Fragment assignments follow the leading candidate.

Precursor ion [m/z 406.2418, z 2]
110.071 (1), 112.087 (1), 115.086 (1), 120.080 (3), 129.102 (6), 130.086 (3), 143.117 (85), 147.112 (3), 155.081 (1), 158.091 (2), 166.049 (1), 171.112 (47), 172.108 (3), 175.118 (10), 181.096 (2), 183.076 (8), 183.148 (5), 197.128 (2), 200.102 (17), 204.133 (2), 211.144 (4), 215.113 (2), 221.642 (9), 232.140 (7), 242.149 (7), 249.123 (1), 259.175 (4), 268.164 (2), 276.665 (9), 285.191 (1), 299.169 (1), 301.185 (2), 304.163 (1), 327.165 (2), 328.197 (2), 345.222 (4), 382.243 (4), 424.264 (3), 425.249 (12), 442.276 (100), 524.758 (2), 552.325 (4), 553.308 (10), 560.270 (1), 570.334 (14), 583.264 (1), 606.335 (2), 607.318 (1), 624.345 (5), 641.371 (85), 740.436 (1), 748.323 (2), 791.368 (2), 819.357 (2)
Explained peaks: 175.118 (y1 +R), 232.140 (y2 +G), 345.222 (y3 +L), 442.276 (y4 +P), 221.642 (y4 2+), 570.334 (y5 +Q), 641.371 (y6 +A), 740.436 (y7 +V), 171.112 (b2 +AV), 242.149 (b3 +A), 158.091 (y1-NH3), 215.113 (y2-NH3), 328.197 (y3-NH3), 424.264 (y4-H2O), 425.249 (y4-NH3), 553.308 (y5-NH3), 624.345 (y6-NH3), 143.117 (a2), 172.108 (internal AQ-CO), 183.148 (internal PL-CO), 200.102 (internal AQ), 211.144 (internal PL), 268.164 (internal PLG), 299.169 (internal VAQ), 112.087 (imm R-NH3)
Best candidate: AVAQPLGR
ID confidence: 0.99
Elemental formula: C35H62N12O10 | Monoisotopic mass: 810.4712 Da | Error: -2.6 ppm | Intensity explained: 85% | Backbone bonds with an ion: 7 of 7 | Measured neutral mass: 810.469 Da | Residues the ladder does not order: none

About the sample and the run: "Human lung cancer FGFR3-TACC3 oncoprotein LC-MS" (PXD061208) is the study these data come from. Sample: Homo sapiens. Sample conditions: strain: A549; material: cell lysate immunoprecipitate; genotype: FGFR3 overexpression; extract: anti-FLAG immunoprecipitation. The digesting enzyme was trypsin. For these measurements the instrument was Orbitrap Exploris 480 and fragmentation was done by HCD.